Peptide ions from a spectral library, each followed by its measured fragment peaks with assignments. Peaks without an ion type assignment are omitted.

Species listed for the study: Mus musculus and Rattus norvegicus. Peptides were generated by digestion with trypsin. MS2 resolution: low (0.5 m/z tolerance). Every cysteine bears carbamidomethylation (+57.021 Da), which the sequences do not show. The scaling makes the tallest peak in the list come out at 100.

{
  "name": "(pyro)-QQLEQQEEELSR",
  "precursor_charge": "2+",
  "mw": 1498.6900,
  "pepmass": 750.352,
  "productMz": [240.20, 262.18, 353.18, 375.21, 454.23, 482.23, 504.28, 574.33, 610.25, 621.89, 630.91, 633.41, 738.36, 739.33, 741.27, 762.47, 849.50, 867.40, 890.60, 996.40, 1000.43, 1018.44, 1125.50, 1130.56, 1147.66, 1220.56, 1238.47, 1307.54, 1325.58],
  "RelativeIntensity": [5, 31, 24, 43, 5, 29, 58, 7, 24, 11, 46, 44, 41, 6, 71, 33, 6, 56, 33, 48, 9, 96, 59, 5, 41, 9, 100, 10, 67],
  "label": ["b2", "y2", "b3", "y3", "a4", "b4", "y4", "y9^2", "b5", "y10-H2O^2", "y10^2", "y5", "b6", "b6+i", "p-H2O^2", "y6", "b7-H2O", "b7", "y7", "b8", "y8-H2O", "y8", "b9", "y9-NH3", "y9", "b10-H2O", "b10", "b11-H2O", "b11"]
}
Confidence in the match: 0.99

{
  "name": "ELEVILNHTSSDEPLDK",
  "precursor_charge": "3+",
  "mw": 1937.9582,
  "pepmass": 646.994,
  "productMz": [559.81, 564.88, 566.25, 621.76, 678.59, 716.35, 735.09, 784.46, 803.24, 849.11],
  "RelativeIntensity": [9, 4, 22, 21, 100, 7, 55, 7, 13, 11],
  "label": ["b10-H2O^2", "y10^2", "b5-H2O or y15^3", "y11^2", "y12^2", "y6", "y13^2", "y14^2", "y7", "y15^2"]
}
Confidence in the match: 0.99